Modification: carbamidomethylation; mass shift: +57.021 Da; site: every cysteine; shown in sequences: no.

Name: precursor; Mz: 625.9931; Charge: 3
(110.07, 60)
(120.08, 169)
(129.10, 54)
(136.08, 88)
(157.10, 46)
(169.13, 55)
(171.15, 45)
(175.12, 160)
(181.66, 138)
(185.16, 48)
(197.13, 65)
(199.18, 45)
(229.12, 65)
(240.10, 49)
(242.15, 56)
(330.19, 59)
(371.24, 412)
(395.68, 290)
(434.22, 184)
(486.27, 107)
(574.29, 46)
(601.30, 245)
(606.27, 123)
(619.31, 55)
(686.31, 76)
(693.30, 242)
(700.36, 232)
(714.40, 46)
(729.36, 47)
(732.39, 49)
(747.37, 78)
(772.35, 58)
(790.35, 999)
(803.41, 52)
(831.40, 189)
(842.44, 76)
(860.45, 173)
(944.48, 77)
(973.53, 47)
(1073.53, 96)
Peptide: FGATEILAGLIPSGDGMAR
Chance of being right: 99%
Modified residues: none; Molecular formula: C82H134N22O26S; Intensity explained: 58%; Organism: Mycobacterium tuberculosis; Order taken from the database: F1-I6, G14-D15, G16-A18
Annotation: imm. F = 120.08, y1 = 175.12, LAG internal = 242.15, y8++ = 395.68, y4 = 434.22, b6-H2O = 601.30, y6 = 606.27, b6 = 619.31, y7 = 693.30, b7 = 732.39, y8-H2O = 772.35, y8 = 790.35, b9-H2O = 842.44, b9 = 860.45, b10 = 973.53, y11 = 1073.53
Looks chimeric with: EAVEQFVELMVDDPVR (3+, m/z 625.98): y3 = 371.24, y4 = 486.27, y6 = 700.36, y7 = 831.40

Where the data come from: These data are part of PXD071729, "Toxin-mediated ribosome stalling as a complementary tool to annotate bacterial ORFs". Species: Mycobacterium tuberculosis H37Rv. Peptides were produced with trypsin as the protease. Mass spectrometer used: Orbitrap Eclipse.